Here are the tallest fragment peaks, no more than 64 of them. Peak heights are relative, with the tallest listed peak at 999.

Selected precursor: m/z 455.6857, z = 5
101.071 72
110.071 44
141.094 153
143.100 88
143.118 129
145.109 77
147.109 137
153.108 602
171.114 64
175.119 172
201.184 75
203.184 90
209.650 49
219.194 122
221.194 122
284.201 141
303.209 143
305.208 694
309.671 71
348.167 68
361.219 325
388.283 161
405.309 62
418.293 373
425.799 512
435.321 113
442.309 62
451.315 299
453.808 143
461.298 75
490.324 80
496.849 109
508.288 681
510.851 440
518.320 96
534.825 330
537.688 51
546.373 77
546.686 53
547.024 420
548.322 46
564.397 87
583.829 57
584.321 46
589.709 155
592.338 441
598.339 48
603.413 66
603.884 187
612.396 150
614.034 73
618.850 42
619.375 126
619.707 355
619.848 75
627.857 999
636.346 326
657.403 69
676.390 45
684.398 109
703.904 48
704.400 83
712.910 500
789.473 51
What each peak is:
| m/z | ion |
|---|---|
| 101.071 | Q immonium |
| 143.118 | internal GL-CO |
| 171.114 | internal GL |
| 175.119 | y1 |
| 309.671 | y5-H2O++ |
| 361.219 | y3 |
| 418.293 | b1 |
| 425.799 | b2++ |
| 490.324 | internal K[iTRAQ8plex]G |
| 508.288 | y4 |
| 510.851 | b4++ |
| 534.825 | y6++ |
| 546.373 | b5++ |
| 547.024 | b7+++ |
| 583.829 | y7-NH3++ |
| 589.709 | b8+++ |
| 592.338 | y7++ |
| 603.413 | internal K[iTRAQ8plex]GL |
| 603.884 | b6++ |
| 618.850 | y8-H2O++ |
| 619.707 | y11+++ |
| 627.857 | y8++ |
| 636.346 | y5 |
| 676.390 | internal DK[iTRAQ8plex]Q |
| 684.398 | y9++ |
| 703.904 | y10-H2O++ |
| 704.400 | y10-NH3++ |
| 712.910 | y10++ |
Peptide candidates:
1) [iTRAQ8plex]-LK[iTRAQ8plex]GLADK[iTRAQ8plex]QFSVR | secure
Modifications: an iTRAQ 8-plex tag on the N-terminus, an iTRAQ 8-plex tag on K2 and an iTRAQ 8-plex tag on K7; Formula: C82[13C]21H176N27[15N]3O26; Calculated monoisotopic mass: 2273.3988 Da; Error: -2.9 ppm; Explained intensity: 61%; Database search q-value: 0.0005; Precursor neutral mass: 2273.392 Da

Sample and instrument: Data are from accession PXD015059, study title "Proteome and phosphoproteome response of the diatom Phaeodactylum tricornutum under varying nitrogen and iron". This one is from Phaeodactylum tricornutum. Sample details: material: cells. The enzyme used for digestion was trypsin. Measured on LTQ Orbitrap Velos.